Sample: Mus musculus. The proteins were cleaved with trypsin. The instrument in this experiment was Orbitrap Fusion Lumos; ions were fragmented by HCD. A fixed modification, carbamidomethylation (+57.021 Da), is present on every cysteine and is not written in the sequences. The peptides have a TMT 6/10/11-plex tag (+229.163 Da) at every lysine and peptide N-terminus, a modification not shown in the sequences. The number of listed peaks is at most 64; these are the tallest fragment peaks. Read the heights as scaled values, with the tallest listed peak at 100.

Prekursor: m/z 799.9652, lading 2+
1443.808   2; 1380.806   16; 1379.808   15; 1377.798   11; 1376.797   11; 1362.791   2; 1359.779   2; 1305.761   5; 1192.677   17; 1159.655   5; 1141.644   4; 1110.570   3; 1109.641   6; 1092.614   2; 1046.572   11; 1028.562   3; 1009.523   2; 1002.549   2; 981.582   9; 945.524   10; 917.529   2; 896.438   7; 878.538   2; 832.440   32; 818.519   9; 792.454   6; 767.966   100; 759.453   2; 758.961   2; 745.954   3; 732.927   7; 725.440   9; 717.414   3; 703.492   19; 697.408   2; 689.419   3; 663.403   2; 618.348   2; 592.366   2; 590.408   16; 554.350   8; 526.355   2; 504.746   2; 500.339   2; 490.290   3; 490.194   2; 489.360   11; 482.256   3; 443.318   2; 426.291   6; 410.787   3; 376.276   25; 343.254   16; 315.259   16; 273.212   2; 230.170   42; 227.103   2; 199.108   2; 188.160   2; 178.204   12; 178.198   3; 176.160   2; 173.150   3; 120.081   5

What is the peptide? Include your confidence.
LM(+15.99)QYDITIK
Est. probability: 99%

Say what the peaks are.
230.17 whole tag, 315.26 a1+, 343.25 b1+, 376.28 y1+, 426.29 b2-CH4SO+, 489.36 y2+, 490.29 b2+, 554.35 b3-CH4SO+, 590.41 y3+, 618.35 b3+, 703.49 y4+, 717.41 b4-CH4SO+, 767.97 precursor-CH4SO++, 818.52 y5+, 832.44 b5-CH4SO+, 896.44 b5+, 945.52 b6-CH4SO+, 981.58 y6+, 1009.52 b6+, 1046.57 b7-CH4SO+, 1092.61 y7-NH3+, 1109.64 y7+, 1110.57 b7+, 1159.66 b8-CH4SO+, 1192.68 y8-CH4SO+